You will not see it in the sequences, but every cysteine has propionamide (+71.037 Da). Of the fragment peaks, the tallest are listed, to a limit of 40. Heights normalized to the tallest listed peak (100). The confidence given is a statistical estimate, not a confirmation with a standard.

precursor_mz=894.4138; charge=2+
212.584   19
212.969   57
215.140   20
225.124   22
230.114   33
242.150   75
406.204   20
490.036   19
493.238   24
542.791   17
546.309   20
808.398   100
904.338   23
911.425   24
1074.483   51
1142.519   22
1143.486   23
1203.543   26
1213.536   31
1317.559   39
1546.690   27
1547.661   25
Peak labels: no ion series assigned
Candidate sequences: unknown
Neutral mass: 1786.813 Da

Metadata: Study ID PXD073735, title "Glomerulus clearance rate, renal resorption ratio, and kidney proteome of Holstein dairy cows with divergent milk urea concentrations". Organism(s): Bos taurus. The sample: strain: German Holstein; material: kidney cortex and medulla; medium: total mixed ration, 15% crude protein. Digestion: trypsin. The experiment used Q Exactive HF as its mass spectrometer.